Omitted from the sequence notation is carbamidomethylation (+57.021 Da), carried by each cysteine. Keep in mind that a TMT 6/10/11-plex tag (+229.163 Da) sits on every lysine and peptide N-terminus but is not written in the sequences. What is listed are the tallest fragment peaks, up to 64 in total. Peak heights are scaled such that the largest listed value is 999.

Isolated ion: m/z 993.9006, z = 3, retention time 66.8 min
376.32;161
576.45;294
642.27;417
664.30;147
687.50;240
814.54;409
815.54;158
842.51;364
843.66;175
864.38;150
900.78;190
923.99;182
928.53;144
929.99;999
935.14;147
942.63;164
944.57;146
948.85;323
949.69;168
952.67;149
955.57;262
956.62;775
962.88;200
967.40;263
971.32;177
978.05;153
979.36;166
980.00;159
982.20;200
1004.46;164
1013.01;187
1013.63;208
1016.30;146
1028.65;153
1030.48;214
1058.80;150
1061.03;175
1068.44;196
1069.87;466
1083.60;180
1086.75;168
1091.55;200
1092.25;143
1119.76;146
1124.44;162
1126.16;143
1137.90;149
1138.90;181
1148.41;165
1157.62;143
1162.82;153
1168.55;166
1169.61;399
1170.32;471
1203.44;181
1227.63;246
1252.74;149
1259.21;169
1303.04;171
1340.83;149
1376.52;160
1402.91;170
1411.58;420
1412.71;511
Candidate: no reliable match

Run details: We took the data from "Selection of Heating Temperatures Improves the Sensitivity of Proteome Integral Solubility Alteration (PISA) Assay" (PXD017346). Derived from Homo sapiens. The proteins had been digested by trypsin. The instrument was Orbitrap Fusion, and the fragmentation method was CID. Fragment masses are of low resolution, good to about 0.5 m/z.